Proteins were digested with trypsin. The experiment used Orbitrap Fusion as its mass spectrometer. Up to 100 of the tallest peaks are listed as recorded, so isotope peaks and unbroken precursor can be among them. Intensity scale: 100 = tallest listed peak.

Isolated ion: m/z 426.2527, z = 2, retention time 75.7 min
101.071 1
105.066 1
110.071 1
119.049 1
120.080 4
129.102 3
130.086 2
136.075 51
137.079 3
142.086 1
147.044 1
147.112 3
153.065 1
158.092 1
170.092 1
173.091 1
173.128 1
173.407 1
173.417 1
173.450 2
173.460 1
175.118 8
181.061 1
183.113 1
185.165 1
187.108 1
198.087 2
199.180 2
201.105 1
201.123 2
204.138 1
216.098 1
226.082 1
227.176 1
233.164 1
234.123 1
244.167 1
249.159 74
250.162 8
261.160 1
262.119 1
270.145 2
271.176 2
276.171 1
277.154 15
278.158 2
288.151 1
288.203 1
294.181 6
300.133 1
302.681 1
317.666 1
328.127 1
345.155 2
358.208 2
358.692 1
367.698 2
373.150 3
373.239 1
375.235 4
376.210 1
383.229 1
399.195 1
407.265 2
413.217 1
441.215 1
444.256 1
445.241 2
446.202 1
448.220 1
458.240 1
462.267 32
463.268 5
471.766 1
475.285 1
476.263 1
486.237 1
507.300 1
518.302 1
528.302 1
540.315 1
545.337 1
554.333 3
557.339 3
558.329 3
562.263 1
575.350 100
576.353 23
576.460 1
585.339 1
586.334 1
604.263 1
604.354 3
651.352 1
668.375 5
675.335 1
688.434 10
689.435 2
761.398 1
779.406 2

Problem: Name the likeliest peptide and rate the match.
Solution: YIISSLR
Confidence in the match: near certain
Lower-ranked matches: none

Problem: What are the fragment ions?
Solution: 175.118 is y(1), 288.203 is y(2), 375.235 is y(3), 462.267 is y(4), 575.350 is y(5), 688.434 is y(6), 277.154 is b(2), 158.092 is y(1)-17, 271.176 is y(2)-17, 358.208 is y(3)-17, 444.256 is y(4)-18, 445.241 is y(4)-17, 557.339 is y(5)-18, 558.329 is y(5)-17, 249.159 is a(2), 173.128 is IS-28 internal, 183.113 is IS-18 internal, 199.180 is II-28 internal, 201.123 is IS internal, 227.176 is II internal, 136.075 is Imm-Y, 137.079 is Imm-Y iso1, 250.162 is a(2) iso1, 278.158 is b(2) iso1, 463.268 is y(4) iso1, 576.353 is y(5) iso1, 689.435 is y(6) iso1

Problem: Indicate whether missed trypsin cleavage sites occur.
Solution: No.

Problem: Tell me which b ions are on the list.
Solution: b2.

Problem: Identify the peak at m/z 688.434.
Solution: The peak at m/z 688.434 is the ion y(6), which here means the last 6 residues (IISSLR), charge 1+.

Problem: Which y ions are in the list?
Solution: y1, y2, y3, y4, y5 and y6.